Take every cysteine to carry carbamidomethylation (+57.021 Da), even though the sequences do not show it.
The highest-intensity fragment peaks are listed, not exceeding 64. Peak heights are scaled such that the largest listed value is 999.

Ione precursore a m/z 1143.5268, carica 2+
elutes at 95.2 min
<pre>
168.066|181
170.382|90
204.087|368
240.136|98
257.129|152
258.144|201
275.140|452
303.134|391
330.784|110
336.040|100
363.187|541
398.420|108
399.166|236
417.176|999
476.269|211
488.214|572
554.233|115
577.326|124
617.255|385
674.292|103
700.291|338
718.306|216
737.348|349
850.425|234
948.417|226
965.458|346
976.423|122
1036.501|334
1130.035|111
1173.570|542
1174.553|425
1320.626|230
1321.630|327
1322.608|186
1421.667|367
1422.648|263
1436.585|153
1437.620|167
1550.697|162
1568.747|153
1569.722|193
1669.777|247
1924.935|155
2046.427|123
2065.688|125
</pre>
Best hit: [Delta:H(2)C(2)]-EFNAETFTFHADICTLSEK
Confidence in the match: strong
Mods: an acetaldehyde adduct on the N-terminus | Calculated mass: 2285.0310 Da | Mass error: +3.5 ppm | Backbone bonds with an ion: 15 of 18 | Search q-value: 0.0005 | Source protein: Albumin (ALB, P02768) | Protein's organism: Homo sapiens | Precursor neutral mass: 2285.039 Da
Identified fragments:
363.187 → y3
476.269 → y4
577.326 → y5
737.348 → y6
850.425 → y7
965.458 → y8
1036.501 → y9
1173.570 → y10
1320.626 → y11
1421.667 → y12
1568.747 → y13
1669.777 → y14
303.134 → b2
417.176 → b3
488.214 → b4
617.255 → b5
718.306 → b6
1436.585 → b12
258.144 → y2-H2O
399.166 → b3-H2O
700.291 → b6-H2O
948.417 → b8-H2O
275.140 → a2
1321.630 → y11 isotope

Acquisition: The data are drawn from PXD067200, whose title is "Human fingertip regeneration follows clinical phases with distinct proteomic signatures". Organism of origin: Homo sapiens. Sample details: material: wound fluid; clinical group: fingertip amputation wound; treatment: silicone finger cap. Cleavage enzyme: trypsin. Data were collected on Q Exactive HF.